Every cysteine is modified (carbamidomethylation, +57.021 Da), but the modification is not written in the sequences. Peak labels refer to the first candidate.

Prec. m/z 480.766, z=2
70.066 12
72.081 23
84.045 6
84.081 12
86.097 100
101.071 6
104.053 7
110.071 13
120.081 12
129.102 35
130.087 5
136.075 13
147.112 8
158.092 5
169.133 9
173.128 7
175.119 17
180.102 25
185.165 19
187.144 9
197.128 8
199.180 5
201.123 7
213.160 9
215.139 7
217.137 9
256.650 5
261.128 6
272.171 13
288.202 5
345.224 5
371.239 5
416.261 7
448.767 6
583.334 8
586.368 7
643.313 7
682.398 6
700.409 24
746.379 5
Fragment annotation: 175.119 y1 +R, 288.202 y2 +I, 345.224 y3 +G, 416.261 y4 +A, 586.368 y6 +GL, 700.409 y7 +N, 261.128 b2 +LM(+15.99), 158.092 y1-NH3, 197.128 b2-CH4SO, 448.767 precursor-CH4SO 2+, 86.097 immonium L/I, 104.053 immonium M
Ranked matches: {"LM(+15.99)NGLAGIR": 0.90}
Modifications: oxidation on M2
Formula: C40H73N13O12S
Calculated monoisotopic mass: 959.5222 Da
Share of listed intensity explained: 40%
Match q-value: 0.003
Precursor neutral mass: 959.517 Da
Order not shown by the fragments: L1-M2, G4-L5

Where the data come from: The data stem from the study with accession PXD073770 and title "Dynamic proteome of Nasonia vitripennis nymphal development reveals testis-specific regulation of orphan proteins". Sample species: Nasonia vitripennis. Cleavage enzyme: trypsin. Acquired on Q Exactive HF.